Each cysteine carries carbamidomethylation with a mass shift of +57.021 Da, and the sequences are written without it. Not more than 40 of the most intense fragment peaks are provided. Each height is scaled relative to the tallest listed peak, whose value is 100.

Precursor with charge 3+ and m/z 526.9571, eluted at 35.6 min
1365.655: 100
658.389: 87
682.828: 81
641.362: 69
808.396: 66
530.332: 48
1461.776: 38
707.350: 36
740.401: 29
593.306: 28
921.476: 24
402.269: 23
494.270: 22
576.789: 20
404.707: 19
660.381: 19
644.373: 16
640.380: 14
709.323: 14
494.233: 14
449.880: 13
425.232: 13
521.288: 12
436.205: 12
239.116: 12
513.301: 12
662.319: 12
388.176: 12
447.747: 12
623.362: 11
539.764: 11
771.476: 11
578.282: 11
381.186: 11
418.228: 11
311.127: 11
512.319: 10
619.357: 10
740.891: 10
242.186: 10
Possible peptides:
1. VNEHLNTLQQAAIK | 99%
Elemental formula: C68H115N21O22
Monoisotopic mass: 1577.8526 Da
Precursor mass error: -2.0 ppm
Intensity explained: 53%
Bond coverage: 7 of 13
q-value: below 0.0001
Neutral mass: 1577.849 Da
Assignments: y2-H2O at 242.186 | y4 at 402.269 | b7^2 at 404.707 | internal NEHL at 494.233 | y5-NH3 at 513.301 | prec-NH3^3 at 521.288 | y5 at 530.332 | b5 at 593.306 | y6-NH3 at 641.362 | y6 at 658.389 | b6 at 707.350 | y13^2 at 740.401 | y7 at 771.476 | b7 at 808.396 | b8 at 921.476 | y13-H2O at 1461.776

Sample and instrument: The sample analysed here came from Flavobacterium johnsoniae. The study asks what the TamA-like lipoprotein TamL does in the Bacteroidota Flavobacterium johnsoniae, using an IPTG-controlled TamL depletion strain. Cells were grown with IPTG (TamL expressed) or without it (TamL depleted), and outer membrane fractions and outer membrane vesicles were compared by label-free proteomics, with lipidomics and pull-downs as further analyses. Recorded for this sample: medium: CYE medium. The protease used was trypsin. The instrument in this experiment was timsTOF Pro.